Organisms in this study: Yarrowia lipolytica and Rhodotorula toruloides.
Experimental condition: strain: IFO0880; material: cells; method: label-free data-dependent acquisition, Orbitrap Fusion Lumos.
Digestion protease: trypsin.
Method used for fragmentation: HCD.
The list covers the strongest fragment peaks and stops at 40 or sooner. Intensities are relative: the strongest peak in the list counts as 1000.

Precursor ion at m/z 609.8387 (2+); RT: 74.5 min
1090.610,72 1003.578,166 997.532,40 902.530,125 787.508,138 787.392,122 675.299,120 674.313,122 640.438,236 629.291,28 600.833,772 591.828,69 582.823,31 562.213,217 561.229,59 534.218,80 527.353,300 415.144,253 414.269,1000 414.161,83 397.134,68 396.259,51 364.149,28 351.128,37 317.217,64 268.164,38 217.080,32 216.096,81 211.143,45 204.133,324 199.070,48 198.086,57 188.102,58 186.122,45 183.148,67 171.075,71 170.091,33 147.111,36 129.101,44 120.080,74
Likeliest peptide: QSTDFLLPIGK
Match confidence: 0.99
Other candidates: n/a
PTMs: none
Monoisotopic mass: 1217.6656 Da
Precursor error: -2.2 ppm
Matched intensity: 92%
Cleavages seen: 10 of 10
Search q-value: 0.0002
Order not fixed by the main ion series: none
Annotated peaks: 147.11: y1, 204.13: y2, 317.22: y3, 414.27: y4, 527.35: y5, 640.44: y6, 787.51: y7, 902.53: y8, 1003.58: y9, 1090.61: y10, 216.10: b2, 129.10: y1-18, 186.12: y2-18, 396.26: y4-18, 198.09: b2-18, 199.07: b2-17, 414.16: b4-18, 415.14: b4-17, 561.23: b5-18, 562.21: b5-17, 674.31: b6-18, 675.30: b6-17, 787.39: b7-18, 997.53: b9-18, 188.10: a2, 600.83: precursor-18(2+), 183.15: internal-LP-28, 211.14: internal-LP, 217.08: internal-TD, 268.16: internal-PIG, 364.15: internal-TDF, 120.08: imm F